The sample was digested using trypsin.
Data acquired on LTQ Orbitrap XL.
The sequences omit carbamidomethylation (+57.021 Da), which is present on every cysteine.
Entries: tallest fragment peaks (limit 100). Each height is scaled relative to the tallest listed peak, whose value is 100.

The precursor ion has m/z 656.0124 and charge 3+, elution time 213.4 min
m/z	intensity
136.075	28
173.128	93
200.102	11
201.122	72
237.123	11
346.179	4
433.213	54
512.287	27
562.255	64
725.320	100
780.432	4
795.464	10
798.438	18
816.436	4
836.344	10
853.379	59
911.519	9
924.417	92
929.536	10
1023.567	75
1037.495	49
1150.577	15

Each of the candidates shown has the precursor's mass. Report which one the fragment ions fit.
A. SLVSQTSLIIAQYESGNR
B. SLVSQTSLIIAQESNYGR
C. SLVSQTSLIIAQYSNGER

A (SLVSQTSLIIAQYESGNR).

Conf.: 99%
Explained peaks: 136.08 imm Y | 173.13 a2 | 200.10 internal-AQ | 201.12 b2 | 346.18 y3 | 433.21 y4 | 562.26 y5 | 725.32 y6 | 798.44 b8-18 | 816.44 b8 | 836.34 y7-17 | 853.38 y7 | 911.52 b9-18 | 924.42 y8 | 929.54 b9 | 1037.50 y9 | 1150.58 y10